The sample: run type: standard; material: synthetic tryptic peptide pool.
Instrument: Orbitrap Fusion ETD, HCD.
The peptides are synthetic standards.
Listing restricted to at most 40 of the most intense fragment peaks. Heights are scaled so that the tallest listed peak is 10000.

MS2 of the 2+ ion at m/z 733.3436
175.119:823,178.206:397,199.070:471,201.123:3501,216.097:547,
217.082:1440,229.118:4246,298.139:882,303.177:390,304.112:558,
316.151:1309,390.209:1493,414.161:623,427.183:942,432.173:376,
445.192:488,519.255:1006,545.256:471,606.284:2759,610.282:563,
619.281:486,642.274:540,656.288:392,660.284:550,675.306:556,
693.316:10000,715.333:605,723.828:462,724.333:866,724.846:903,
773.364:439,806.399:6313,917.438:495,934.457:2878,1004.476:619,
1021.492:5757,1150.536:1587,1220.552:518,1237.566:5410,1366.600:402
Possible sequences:
1. VESESQLSSERSQ, 99%
PTMs: none
Calculated mass: 1464.6692 Da
Precursor error: +2.3 ppm
Intensity explained: 91%
Cleavages seen: 10 of 12
Neutral mass: 1464.673 Da
Peak labels: 390.209 = y3 | 519.255 = y4 | 606.284 = y5 | 693.316 = y6 | 806.399 = y7 | 934.457 = y8 | 1021.492 = y9 | 1150.536 = y10 | 1237.566 = y11 | 619.281 = y11++ | 1366.600 = y12 | 229.118 = b2 | 316.151 = b3 | 445.192 = b4 | 660.284 = b6 | 773.364 = b7 | 216.097 = y2-H2O | 217.082 = y2-NH3 | 675.306 = y6-H2O | 917.438 = y8-NH3 | 610.282 = y11-H2O++ | 298.139 = b3-H2O | 427.183 = b4-H2O | 642.274 = b6-H2O | 201.123 = a2 | 724.333 = prec-H2O++ | 304.112 = internal SES | 432.173 = internal SESQ | 724.846 = prec-H2O++ isotope